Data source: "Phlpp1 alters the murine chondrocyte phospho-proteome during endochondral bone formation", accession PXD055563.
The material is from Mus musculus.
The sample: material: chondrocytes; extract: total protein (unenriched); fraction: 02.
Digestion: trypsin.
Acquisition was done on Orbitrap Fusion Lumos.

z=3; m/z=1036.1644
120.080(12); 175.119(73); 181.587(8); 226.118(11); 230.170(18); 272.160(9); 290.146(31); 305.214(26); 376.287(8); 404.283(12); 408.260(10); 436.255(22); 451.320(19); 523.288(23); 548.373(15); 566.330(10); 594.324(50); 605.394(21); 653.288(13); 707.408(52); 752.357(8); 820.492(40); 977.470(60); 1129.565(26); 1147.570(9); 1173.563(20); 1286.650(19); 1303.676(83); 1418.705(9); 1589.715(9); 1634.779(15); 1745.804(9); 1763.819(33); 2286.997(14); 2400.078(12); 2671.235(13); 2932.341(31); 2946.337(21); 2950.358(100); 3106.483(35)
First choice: [+304.2071]-MSAIIFTC[+57.0215]DESEDIGRPQVFSEDR (very high, 99%)
Mods: a TMTpro tag on the N-terminus and carbamidomethylation on C8; Elemental formula: C126[13C]7H209N33[15N]2O46S2; Calculated monoisotopic mass: 3105.4708 Da; Cleavages seen: 14 of 23; Protein: Cation-independent mannose-6-phosphate receptor (Igf2r, Q07113); Position in protein: 1943-1966; Taxon: Mus musculus; Residues the ladder does not order: F6-D9, S11-E12, I14-R16, P17-Q18, F20-E22
Matched peaks: 175.119 [y1]; 290.146 [y2]; 653.288 [y5]; 752.357 [y6]; 977.470 [y8]; 1303.676 [y11]; 1418.705 [y12]; 1634.779 [y14]; 1763.819 [y15]; 2286.997 [y19]; 2400.078 [y20]; 2671.235 [y23]; 436.255 [b1]; 523.288 [b2]; 594.324 [b3]; 707.408 [b4]; 820.492 [b5]; 1173.563 [y10-NH3]; 1286.650 [y11-NH3]; 1745.804 [y15-H2O]; 408.260 [a1]; 566.330 [a3]; 3106.483 [parent]; 226.118 [internal PQ]; 272.160 [internal SAI]; 120.080 [imm. F]; 305.214 [cleaved tag]